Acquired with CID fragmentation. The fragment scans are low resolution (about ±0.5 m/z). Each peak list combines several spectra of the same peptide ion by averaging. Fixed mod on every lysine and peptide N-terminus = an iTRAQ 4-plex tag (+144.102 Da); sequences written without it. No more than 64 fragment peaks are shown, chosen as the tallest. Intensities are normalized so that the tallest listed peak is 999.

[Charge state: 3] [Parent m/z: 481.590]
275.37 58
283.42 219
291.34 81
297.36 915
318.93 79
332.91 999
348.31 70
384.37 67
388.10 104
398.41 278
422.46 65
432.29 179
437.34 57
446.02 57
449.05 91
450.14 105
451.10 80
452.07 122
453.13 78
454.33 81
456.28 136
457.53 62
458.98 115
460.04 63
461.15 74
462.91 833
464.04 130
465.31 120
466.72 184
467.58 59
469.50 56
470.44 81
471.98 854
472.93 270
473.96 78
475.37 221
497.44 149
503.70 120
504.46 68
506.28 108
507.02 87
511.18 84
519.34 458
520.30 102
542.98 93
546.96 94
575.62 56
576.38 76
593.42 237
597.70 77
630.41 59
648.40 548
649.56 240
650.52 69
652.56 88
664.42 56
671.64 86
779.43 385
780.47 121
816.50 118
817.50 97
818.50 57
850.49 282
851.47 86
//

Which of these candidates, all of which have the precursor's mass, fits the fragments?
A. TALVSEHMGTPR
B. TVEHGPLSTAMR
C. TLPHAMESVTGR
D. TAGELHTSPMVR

C.

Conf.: 99%
Explained peaks: 297.36 is b4++, 332.91 is b5++, 398.41 is b6++, 432.29 is y4, 456.28 is b3, 462.91 is b7++, 497.44 is b8-H2O++, 506.28 is b8++, 519.34 is y5, 520.30 is y5 isotope, 542.98 is y10++, 546.96 is b9-H2O++, 593.42 is b4, 630.41 is y6-H2O, 648.40 is y6, 649.56 is y6 isotope, 664.42 is b5, 779.43 is y7, 780.47 is y7 isotope, 850.49 is y8, 851.47 is y8 isotope